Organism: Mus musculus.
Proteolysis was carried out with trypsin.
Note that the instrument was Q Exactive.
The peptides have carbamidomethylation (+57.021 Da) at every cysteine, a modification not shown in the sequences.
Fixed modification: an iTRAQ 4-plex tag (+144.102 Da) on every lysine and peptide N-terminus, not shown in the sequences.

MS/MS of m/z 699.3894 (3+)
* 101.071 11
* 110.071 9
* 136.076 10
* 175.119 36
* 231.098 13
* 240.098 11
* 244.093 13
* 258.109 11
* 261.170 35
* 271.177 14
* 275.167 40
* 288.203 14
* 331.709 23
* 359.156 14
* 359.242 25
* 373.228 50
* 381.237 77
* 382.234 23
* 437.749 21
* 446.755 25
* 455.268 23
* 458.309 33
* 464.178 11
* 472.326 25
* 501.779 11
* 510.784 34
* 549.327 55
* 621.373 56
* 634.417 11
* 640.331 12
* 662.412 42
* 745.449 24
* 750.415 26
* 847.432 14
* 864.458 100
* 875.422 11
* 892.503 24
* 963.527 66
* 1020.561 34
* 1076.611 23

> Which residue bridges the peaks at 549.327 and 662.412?
Subtraction gives 113.085, which matches the residue mass of leucine or isoleucine (L/I) (113.084).

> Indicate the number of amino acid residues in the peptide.
Residue count: 17.

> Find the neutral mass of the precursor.
Applying (m/z − 1.00728) × 3 yields 2095.146 Da.

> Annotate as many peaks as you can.
y1 +R 175.119, y2 +L 288.203, y4 +GI 458.309, y5 +Y 621.373, y6 +E 750.415, y7 +N 864.458, y8 +V 963.527, y9 +L 1076.611, b2 +VH 381.237, b4 +PA 549.327, b4²⁺ 275.167, b5 +L 662.412, b5²⁺ 331.709, b6²⁺ +T 382.234, b7 +E 892.503, b7²⁺ 446.755, b8 +Q 1020.561, b8²⁺ 510.784, y2-NH3 271.177, y7-NH3 847.432, b6-H2O 745.449, b6-H2O²⁺ 373.228, b7-H2O²⁺ 437.749, b8-H2O²⁺ 501.779, a5 634.417, internal TE 231.098, internal EQ-H2O 240.098, internal NE 244.093, internal EQ 258.109, internal TEQ 359.156, internal NEYG 464.178, internal PALTEQ 640.331, Imm-Q 101.071, Imm-H 110.071, Imm-Y 136.076

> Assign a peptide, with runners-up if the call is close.
VHPALTEQLVNEYGILR
Confidence in the match: 99%

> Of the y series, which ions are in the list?
y1, y2, y4, y5, y6, y7, y8 and y9.

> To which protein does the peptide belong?
Speriolin (Spatc1, Q148B6), residues 409 to 425.

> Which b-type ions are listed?
b2, b4, b5, b6, b7 and b8.